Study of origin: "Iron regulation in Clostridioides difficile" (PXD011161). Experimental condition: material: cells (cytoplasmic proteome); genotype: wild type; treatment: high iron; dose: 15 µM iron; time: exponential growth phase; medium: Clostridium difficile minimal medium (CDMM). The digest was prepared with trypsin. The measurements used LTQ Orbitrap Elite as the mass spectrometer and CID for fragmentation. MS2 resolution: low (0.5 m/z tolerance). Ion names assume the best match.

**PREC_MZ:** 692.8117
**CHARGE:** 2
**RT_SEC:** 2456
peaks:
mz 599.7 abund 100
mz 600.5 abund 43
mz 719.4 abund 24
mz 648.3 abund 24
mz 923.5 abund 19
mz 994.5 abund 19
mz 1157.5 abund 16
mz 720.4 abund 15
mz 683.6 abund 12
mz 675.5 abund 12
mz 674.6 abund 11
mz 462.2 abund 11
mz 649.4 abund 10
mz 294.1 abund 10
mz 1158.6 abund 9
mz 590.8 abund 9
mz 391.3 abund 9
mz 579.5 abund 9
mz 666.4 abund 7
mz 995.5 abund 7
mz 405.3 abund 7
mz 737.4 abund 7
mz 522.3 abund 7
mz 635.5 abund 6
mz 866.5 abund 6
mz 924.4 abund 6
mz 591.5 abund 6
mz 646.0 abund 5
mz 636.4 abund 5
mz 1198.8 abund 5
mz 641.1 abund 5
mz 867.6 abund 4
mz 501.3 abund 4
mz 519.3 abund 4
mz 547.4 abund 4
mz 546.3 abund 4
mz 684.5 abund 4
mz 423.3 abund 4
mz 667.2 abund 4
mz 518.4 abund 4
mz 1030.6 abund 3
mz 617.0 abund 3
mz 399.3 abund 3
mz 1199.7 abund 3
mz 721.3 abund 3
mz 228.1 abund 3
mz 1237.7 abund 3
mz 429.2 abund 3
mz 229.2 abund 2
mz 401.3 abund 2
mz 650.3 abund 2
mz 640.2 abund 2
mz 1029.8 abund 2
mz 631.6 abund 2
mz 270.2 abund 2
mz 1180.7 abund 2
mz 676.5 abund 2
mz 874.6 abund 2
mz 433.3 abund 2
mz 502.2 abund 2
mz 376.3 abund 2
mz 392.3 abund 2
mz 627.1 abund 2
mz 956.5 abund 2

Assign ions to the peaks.
591.5 is y5, 648.3 is y6, 719.4 is y7, 866.5 is y8, 994.5 is y10, 1157.5 is y11, 579.5 is y11²⁺, 391.3 is b3, 519.3 is b5, 666.4 is b6, 737.4 is b7, 501.3 is b5-H2O, 462.2 is y4 or b4, 923.5 is y9 or b9, 683.6 is precursor-H2O²⁺, 392.3 is b3 isotope, 649.4 is y6 isotope, 667.2 is b6 isotope, 867.6 is y8 isotope, 995.5 is y10 isotope, 1158.6 is y11 isotope

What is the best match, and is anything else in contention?
#1 NLM[Dioxidation]AGFAGESEAR [0.90]